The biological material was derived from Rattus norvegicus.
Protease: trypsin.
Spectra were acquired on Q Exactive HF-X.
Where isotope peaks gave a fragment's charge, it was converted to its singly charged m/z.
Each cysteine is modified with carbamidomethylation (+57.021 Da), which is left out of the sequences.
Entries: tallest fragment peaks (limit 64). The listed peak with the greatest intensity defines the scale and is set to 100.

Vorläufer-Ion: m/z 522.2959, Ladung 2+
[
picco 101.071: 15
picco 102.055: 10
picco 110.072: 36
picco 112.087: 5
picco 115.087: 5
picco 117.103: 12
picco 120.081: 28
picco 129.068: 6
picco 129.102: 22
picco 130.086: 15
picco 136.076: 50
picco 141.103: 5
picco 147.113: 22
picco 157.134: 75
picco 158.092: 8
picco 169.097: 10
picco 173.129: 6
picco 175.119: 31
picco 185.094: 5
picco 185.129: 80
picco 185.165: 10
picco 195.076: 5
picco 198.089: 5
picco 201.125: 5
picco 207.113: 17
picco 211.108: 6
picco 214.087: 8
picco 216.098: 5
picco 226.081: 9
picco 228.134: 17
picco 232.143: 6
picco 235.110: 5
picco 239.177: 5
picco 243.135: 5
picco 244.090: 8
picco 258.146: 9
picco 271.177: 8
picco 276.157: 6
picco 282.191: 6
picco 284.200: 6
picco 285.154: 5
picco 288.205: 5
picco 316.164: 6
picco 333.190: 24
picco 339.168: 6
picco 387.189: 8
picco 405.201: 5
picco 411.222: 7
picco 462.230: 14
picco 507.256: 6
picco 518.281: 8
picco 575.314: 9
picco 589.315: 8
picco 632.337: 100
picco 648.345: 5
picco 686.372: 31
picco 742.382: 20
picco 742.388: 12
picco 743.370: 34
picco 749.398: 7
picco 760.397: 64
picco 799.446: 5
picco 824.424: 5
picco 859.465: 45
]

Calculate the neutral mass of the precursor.
Taking the proton mass 1.00728 off the m/z and then multiplying by 2 gives 1042.577 Da.

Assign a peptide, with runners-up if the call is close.
  ALVQGLETGR (confidence 99%)

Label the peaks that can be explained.
y1 175.119; y2 232.143; y3 333.190; y4 462.230; y5 575.314; y6 632.337; y7 760.397; y8 859.465; b2 185.129; b3 284.200; y1-NH3 158.092; y3-NH3 316.164; y7-H2O 742.382; y7-NH3 743.370; a2 157.134; internal VQ 228.134; internal LE 243.135; internal VQG 285.154; immonium Q 101.071; immonium E 102.055; immonium R-NH3 112.087

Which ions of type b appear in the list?
b2 and b3.